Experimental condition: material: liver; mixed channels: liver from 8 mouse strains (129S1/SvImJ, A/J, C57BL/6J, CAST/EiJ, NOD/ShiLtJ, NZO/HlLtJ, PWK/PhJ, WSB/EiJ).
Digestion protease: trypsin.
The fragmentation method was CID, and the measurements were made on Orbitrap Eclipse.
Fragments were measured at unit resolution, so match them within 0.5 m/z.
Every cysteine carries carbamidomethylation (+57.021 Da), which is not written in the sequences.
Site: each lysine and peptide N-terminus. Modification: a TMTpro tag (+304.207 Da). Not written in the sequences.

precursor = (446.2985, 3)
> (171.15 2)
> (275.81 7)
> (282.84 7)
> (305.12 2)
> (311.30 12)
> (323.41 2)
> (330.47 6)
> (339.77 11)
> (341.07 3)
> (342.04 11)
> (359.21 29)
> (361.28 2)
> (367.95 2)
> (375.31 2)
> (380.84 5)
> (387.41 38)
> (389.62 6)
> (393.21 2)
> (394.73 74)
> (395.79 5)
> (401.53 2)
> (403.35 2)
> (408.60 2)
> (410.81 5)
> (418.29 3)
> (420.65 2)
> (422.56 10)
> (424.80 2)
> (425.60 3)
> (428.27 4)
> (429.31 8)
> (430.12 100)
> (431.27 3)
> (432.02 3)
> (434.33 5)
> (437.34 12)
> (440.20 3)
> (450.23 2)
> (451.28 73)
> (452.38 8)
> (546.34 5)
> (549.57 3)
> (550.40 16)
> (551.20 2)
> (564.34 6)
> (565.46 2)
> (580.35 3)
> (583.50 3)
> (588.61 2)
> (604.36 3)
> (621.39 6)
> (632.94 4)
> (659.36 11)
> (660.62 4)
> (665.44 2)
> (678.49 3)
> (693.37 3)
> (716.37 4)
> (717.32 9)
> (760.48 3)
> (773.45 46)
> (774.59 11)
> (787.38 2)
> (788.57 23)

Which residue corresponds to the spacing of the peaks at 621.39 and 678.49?
The spacing comes out at 57.10. That corresponds to glycine (G), residue mass 57.02.

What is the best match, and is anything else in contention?
- AGLIGGIK [99%]

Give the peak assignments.
y1	451.28
b6	773.45
b6++	387.41
b5++	359.21
y3++	311.30
b4	659.36
y4++	339.77
b6 isotope	774.59
y1 isotope	452.38
y3	621.39
y2	564.34
b5	716.37
y3-NH3	604.36
y4	678.49
y2 isotope	565.46

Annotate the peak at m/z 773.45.
At m/z 773.45: b6, corresponding to the first 6 residues (AGLIGG), charge 1+.

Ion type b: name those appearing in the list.
b4, b5 and b6.

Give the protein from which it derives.
Aromatic-L-amino-acid decarboxylase (Ddc, O88533), residues 198 to 205.

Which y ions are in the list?
y1, y2, y3 and y4.